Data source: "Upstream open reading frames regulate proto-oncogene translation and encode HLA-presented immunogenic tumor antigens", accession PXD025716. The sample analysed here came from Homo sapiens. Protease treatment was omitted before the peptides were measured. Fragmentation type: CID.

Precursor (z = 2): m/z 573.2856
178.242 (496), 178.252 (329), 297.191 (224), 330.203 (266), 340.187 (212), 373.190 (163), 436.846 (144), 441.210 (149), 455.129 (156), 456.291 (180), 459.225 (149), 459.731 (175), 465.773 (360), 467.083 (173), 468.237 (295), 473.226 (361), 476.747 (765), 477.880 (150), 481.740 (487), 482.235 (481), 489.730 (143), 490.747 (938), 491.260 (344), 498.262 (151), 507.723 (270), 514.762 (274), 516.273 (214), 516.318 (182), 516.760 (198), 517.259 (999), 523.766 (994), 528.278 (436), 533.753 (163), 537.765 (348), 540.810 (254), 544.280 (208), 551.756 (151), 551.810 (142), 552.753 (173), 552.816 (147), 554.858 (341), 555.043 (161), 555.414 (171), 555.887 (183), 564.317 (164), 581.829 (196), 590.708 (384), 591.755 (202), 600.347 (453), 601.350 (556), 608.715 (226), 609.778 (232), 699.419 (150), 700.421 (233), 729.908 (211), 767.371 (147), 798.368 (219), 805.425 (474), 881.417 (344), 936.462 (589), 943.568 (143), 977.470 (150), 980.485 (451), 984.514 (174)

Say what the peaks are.
b9²⁺ at 490.747 | b9-H2O²⁺ at 481.740 | b9-NH3²⁺ at 482.235 | b9 at 980.485 | y9²⁺ at 537.765 | b8 at 881.417 | b3 at 297.191 | y8 at 977.470 | b8²⁺ at 441.210 | b7 at 767.371

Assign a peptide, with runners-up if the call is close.
APKYGSYNVF
Confidence: 0.99

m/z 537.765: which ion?
That's y9²⁺ at m/z 537.765, in other words the last 9 residues (PKYGSYNVF), charge 2+.

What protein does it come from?
Mannosyl-oligosaccharide glucosidase (MOGS, Q13724), residues 254 to 263.

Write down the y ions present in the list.
y8 and y9.

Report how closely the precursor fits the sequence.
The error is +1.2 ppm relative to the theoretical m/z of 573.2849.